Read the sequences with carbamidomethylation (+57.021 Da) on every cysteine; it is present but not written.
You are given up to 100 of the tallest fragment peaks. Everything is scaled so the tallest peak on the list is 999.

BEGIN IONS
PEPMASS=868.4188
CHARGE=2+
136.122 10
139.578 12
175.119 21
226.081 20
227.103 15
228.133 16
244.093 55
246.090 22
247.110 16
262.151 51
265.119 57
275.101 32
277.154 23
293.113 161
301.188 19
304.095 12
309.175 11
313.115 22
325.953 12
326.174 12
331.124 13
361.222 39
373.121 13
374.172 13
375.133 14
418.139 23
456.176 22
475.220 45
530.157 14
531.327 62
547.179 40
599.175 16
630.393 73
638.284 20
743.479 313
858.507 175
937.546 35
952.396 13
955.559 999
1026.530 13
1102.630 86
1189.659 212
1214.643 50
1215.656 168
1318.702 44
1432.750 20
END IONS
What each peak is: [(175.119, "y1+"), (262.151, "y2+"), (361.222, "y3+"), (531.327, "y5+"), (630.393, "y6+"), (743.479, "y7+"), (858.507, "y8+"), (955.559, "y9+"), (1102.630, "y10+"), (1189.659, "y11+"), (1318.702, "y12+"), (1432.750, "y13+"), (304.095, "b3+"), (418.139, "b4+"), (547.179, "b5+"), (937.546, "y9-H2O+"), (530.157, "b5-NH3+"), (226.081, "internal NE-H2O"), (244.093, "internal NE"), (246.090, "internal MN"), (313.115, "internal NES-H2O"), (326.174, "internal PN[Deamidated]L"), (331.124, "internal NES"), (375.133, "internal MNE")]
Best match: DGMNESFPN[Deamidated]LVGLVSR
Assignment confidence: 0.99
PTMs: deamidation on N9 | Molecular formula: C74H118N20O26S | Monoisotopic mass: 1734.8247 Da | Explained intensity: 76% | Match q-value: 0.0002 | Protein: Failed axon connections (LOC113495770, A0A7E5VQC0) | Residues: 284-299 | Species: Trichoplusia ni | Residues the ladder does not order: D1-M3, G12-L13

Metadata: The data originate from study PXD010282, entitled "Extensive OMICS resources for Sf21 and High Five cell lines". Organisms in this study: Spodoptera frugiperda and Trichoplusia ni. Proteolysis was carried out with trypsin. Fragments with a clear isotope pattern were recalculated as singly charged ions.